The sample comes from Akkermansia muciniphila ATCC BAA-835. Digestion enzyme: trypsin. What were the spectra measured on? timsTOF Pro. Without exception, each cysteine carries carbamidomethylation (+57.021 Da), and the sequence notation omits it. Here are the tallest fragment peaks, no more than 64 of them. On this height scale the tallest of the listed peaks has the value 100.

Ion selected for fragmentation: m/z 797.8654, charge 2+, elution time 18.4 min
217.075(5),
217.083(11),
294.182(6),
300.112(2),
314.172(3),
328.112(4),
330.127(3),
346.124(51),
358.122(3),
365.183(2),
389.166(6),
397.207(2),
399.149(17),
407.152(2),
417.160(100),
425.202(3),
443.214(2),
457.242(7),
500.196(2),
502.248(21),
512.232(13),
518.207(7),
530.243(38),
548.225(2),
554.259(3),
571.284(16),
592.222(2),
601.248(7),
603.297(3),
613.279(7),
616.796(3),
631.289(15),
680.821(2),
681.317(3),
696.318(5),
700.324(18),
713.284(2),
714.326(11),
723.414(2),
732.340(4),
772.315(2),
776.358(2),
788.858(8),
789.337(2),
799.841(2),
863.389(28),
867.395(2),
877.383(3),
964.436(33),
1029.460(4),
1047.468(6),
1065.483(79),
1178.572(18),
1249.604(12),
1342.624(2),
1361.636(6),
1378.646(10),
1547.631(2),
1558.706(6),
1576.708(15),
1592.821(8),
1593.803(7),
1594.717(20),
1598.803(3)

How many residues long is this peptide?
Peptide length = 13 residues.

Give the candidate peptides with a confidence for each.
SEEAITTYENYFK
Assignment confidence: near certain, 99%

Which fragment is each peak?
217.08 = b2 | 294.18 = y2 | 314.17 = internal EAI | 328.11 = b3-H2O | 330.13 = internal EEA | 346.12 = b3 | 389.17 = a4 | 399.15 = b4-H2O | 407.15 = internal YEN | 417.16 = b4 | 443.21 = internal EEAI | 457.24 = y3 | 502.25 = a5 | 512.23 = b5-H2O | 530.24 = b5 | 554.26 = y4-NH3 | 571.28 = y4 | 603.30 = a6 | 613.28 = b6-H2O | 616.80 = y10-NH3^2 | 631.29 = b6 | 680.82 = y11-H2O^2 | 681.32 = y11-NH3^2 | 700.32 = y5 | 714.33 = b7-H2O | 732.34 = b7 | 788.86 = parent-H2O^2 | 863.39 = y6 | 877.38 = b8-H2O | 964.44 = y7 | 1047.47 = y8-H2O | 1065.48 = y8 | 1178.57 = y9 | 1249.60 = y10 | 1361.64 = y11-NH3 | 1378.65 = y11 | 1594.72 = parent

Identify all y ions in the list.
y2, y3, y4, y5, y6, y7, y8, y9, y10 and y11.

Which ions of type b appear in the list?
b2, b3, b4, b5, b6 and b7.

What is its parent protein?
Aconitate hydratase (Amuc_0904, B2UQK1), residues 327 to 339.

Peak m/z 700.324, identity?
The signal at m/z 700.324 is annotated y5: the last 5 residues (ENYFK), charge 1+.